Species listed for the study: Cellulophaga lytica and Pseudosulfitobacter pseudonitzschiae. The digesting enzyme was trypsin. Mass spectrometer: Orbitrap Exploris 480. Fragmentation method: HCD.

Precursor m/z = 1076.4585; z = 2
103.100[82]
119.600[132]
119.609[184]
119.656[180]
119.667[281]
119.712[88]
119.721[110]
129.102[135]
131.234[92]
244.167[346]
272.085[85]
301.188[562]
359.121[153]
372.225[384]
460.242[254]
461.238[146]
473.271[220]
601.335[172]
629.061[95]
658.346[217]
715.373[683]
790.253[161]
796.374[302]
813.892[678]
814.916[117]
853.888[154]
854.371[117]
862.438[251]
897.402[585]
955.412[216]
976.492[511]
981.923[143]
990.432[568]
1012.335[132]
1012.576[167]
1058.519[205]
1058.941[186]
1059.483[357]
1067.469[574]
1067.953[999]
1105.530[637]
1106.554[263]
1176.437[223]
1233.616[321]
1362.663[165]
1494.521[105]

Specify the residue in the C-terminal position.
Lysine, K.

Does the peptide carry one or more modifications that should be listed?
Nope.

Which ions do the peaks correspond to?
244.167 y2, 301.188 y3, 372.225 y4, 473.271 y5, 601.335 y7, 658.346 y8, 715.373 y9, 862.438 y10, 976.492 y11, 1105.530 y12, 1233.616 y13, 1362.663 y14, 796.374 y16 2+, 853.888 y17 2+, 897.402 y18 2+, 990.432 y20 2+, 359.121 b4, 790.253 b8, 1176.437 b11, 129.102 y1-H2O, 981.923 y20-NH3 2+, 1067.469 parent-H2O 2+, 1067.953 parent-NH3 2+

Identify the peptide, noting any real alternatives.
GDADSDNDEKENFGGGATAGPK
Confidence: near certain, 99%

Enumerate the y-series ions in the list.
y2, y3, y4, y5, y7, y8, y9, y10, y11, y12, y13, y14, y16, y17, y18 and y20.

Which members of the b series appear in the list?
b4, b8 and b11.

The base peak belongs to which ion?
The peak at m/z 1067.953 is parent-NH3 2+: the whole peptide after loss of ammonia.